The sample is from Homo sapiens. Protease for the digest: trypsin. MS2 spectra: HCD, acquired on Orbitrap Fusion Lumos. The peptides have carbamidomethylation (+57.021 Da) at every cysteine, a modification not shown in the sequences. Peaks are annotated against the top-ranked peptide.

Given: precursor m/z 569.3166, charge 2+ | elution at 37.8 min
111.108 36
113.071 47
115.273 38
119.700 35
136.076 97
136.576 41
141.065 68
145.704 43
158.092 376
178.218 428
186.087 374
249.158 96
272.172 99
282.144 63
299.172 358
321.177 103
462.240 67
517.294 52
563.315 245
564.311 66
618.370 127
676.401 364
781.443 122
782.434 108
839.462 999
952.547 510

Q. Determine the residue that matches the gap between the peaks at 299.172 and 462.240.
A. The spacing of 163.068 matches tyrosine (Y), whose residue mass is 163.063.

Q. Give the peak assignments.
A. y3 (321.177) | y4 (563.315) | y5 (676.401) | y6 (839.462) | y7 (952.547) | b2 (186.087) | b3 (299.172) | b4 (462.240) | b3-NH3 (282.144) | a2 (158.092) | Imm-Y (136.076)

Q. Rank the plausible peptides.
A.
  NALYIK[GG]SSK	95%
  NALYIKSSK[GG]	5%

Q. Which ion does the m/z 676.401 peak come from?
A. It is y5 at m/z 676.401: the last 5 residues (IKSSK), charge 1+.

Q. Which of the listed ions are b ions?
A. b2, b3 and b4.

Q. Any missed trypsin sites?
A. Count: 0.